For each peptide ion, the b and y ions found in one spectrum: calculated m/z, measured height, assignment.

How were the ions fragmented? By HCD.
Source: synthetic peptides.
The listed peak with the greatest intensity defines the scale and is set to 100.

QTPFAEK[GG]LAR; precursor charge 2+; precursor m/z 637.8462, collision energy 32
{175.119, 9} [y1+] {230.114, 11} [b2+] {246.156, 7} [y2+] {359.240, 5} [y3+]
{474.767, 4} [y7++] {523.293, 58} [y8++] {573.817, 3} [y9++] {601.378, 13} [y4+]
{730.421, 22} [y5+] {801.458, 46} [y6+] {948.526, 26} [y7+] {1029.536, 2} [b8+]
{1045.579, 100} [y8+]

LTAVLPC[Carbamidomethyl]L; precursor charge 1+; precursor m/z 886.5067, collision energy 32
{215.139, 3} [b2+] {286.176, 11} [b3+] {292.133, 28} [y2+] {385.245, 31} [b4+]
{389.185, 100} [y3+] {498.329, 4} [b5+] {502.269, 12} [y4+]

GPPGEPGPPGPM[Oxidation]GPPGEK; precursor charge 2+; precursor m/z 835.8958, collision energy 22
{147.113, 5} [y1+] {155.081, 14} [b2+] {252.134, 5} [b3+] {309.156, 4} [b4+]
{430.230, 3} [y4+] {438.198, 100} [b5+] {527.282, 5} [y5+] {535.251, 3} [b6+]
{540.263, 3} [y11++] {584.304, 6} [y6+] {592.273, 12} [b7+] {617.300, 48} [y13++]
{681.822, 3} [y14++] {689.325, 3} [b8+] {758.859, 25} [y16++] {807.385, 7} [y17++]
{828.392, 10} [y8+] {843.400, 4} [b10+] {982.466, 4} [y10+] {1079.519, 11} [y11+]
{1087.488, 7} [b12+] {1136.541, 2} [y12+] {1144.509, 3} [b13+] {1233.593, 97} [y13+]
{1241.562, 2} [b14+] {1419.657, 4} [y15+] {1516.710, 15} [y16+] {1524.679, 4} [b17+]

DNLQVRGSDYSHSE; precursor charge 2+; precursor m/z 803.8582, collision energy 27
{148.060, 5} [y1+] {230.077, 18} [b2+] {235.092, 10} [y2+] {343.161, 9} [b3+]
{372.151, 46} [y3+] {441.167, 4} [y8++] {459.183, 19} [y4+] {471.220, 6} [b4+]
{570.288, 3} [b5+] {618.286, 5} [b11++] {622.247, 25} [y5+] {632.781, 6} [y11++]
{686.816, 81} [b12++] {689.323, 10} [y12++] {726.389, 8} [b6+] {730.332, 100} [b13++]
{746.345, 43} [y13++] {870.443, 8} [b8+] {881.327, 9} [y8+] {985.470, 55} [b9+]
{1037.428, 6} [y9+] {1136.497, 8} [y10+] {1148.533, 23} [b10+] {1235.565, 68} [b11+]
{1264.555, 5} [y11+] {1372.624, 3} [b12+]

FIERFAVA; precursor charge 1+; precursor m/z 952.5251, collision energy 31
{189.123, 7} [y2+] {261.160, 29} [b2+] {390.202, 17} [b3+] {546.303, 100} [b4+]
{563.330, 74} [y5+] {692.373, 9} [y6+] {693.372, 15} [b5+] {764.409, 33} [b6+]
{863.477, 61} [b7+]

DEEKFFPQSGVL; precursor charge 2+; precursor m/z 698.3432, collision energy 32
{132.102, 14} [y1+] {231.170, 17} [y2+] {245.077, 34} [b2+] {288.192, 2} [y3+]
{374.119, 15} [b3+] {375.224, 4} [y4+] {398.679, 2} [b6++] {447.206, 8} [b7++]
{502.214, 15} [b4+] {503.282, 3} [y5+] {511.235, 11} [b8++] {554.751, 6} [b9++]
{600.335, 60} [y6+] {649.283, 39} [b5+] {747.404, 7} [y7+] {796.351, 100} [b6+]
{893.404, 11} [b7+] {1021.463, 12} [b8+] {1108.495, 4} [b9+] {1151.609, 3} [y10+]
{1165.516, 34} [b10+] {1264.584, 4} [b11+]

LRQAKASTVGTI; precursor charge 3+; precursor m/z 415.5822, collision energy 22
{132.102, 100} [y1+] {233.150, 26} [y2+] {270.192, 6} [b2+] {290.171, 6} [y3+]
{299.195, 4} [b5++] {334.714, 4} [b6++] {378.230, 6} [b7++] {398.251, 4} [b3+]
{428.754, 17} [b8++] {469.288, 41} [b4+] {478.288, 37} [b9++] {506.799, 54} [b10++]
{557.322, 78} [b11++] {597.383, 7} [b5+] {668.420, 4} [b6+] {755.452, 4} [b7+]

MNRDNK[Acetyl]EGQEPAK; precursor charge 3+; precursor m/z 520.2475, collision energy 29
{147.113, 14} [y1+] {218.150, 6} [y2+] {246.091, 2} [b2+] {315.166, 3} [y6++]
{315.203, 61} [y3+] {316.134, 1} [b5++] {401.187, 37} [b6++] {402.192, 5} [b3+]
{444.245, 11} [y4+] {464.740, 7} [y8++] {465.709, 12} [b7++] {494.219, 4} [b8++]
{517.219, 10} [b4+] {572.304, 7} [y5+] {622.770, 2} [b10++] {629.325, 100} [y6+]
{631.262, 35} [b5+] {657.326, 18} [y11++] {714.347, 84} [y12++] {758.368, 59} [y7+]
{801.367, 18} [b6+] {930.410, 8} [b7+] {987.431, 2} [b8+]

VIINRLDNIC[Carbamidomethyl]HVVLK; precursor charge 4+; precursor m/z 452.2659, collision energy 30
{147.113, 68} [y1+] {213.160, 33} [b2+] {260.197, 32} [y2+] {298.200, 11} [y5++]
{298.698, 4} [b5++] {359.265, 20} [y3+] {378.215, 14} [y6++] {434.757, 12} [y7++]
{458.334, 18} [y4+] {491.779, 10} [y8++] {494.273, 9} [y12+++] {531.968, 100} [y13+++]
{569.663, 20} [y14+++] {595.393, 37} [y5+] {596.388, 11} [b5+] {674.861, 12} [b11++]
{724.396, 24} [b12++] {740.906, 33} [y12++] {755.423, 49} [y6+] {797.448, 21} [y13++]
{868.507, 3} [y7+]

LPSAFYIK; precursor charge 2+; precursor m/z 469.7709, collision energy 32
{147.113, 17} [y1+] {211.144, 9} [b2+] {260.197, 11} [y2+] {413.229, 100} [y7++]
{423.260, 12} [y3+] {570.329, 10} [y4+] {641.366, 22} [y5+] {679.345, 7} [b6+]
{728.398, 80} [y6+] {825.451, 42} [y7+]

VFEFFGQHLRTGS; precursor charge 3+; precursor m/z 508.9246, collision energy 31
{106.050, 6} [y1+] {163.071, 1} [y2+] {247.144, 39} [b2+] {264.119, 4} [y3+]
{335.685, 9} [y6++] {376.187, 5} [b3+] {399.714, 3} [y7++] {420.220, 40} [y4+]
{428.225, 27} [y8++] {501.759, 71} [y9++] {533.304, 34} [y5+] {575.294, 93} [y10++]
{639.815, 100} [y11++] {670.363, 47} [y6+] {713.349, 76} [y12++] {798.422, 10} [y7+]
{855.443, 46} [y8+] {1002.512, 27} [y9+] {1149.580, 9} [y10+]